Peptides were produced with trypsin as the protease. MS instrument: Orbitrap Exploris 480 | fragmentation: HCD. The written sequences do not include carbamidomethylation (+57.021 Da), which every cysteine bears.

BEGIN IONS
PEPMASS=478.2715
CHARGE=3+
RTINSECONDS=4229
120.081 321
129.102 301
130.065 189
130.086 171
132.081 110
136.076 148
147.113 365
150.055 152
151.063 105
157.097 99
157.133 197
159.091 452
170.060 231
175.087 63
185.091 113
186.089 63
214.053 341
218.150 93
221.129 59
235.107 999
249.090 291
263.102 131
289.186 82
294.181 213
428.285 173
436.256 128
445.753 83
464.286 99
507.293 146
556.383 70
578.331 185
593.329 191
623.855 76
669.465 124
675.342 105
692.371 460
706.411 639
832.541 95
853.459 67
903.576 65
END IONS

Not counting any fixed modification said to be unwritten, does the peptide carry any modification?
No, nothing to report.

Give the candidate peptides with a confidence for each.
1. WSAANAYLKPALK, probability 99%

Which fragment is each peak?
159.091	immonium W
147.113	y1
129.102	y1-H2O
428.285	y4
130.086	y1-NH3
136.076	immonium Y
669.465	y6
832.541	y7
623.855	y12++
556.383	y5
903.576	y8
Probably co-isolated: DFNAAFAAK (2+), giving y2 218.150, b2 263.102, y3 289.186, y4 436.256, y5 507.293, y6 578.331, y7 692.371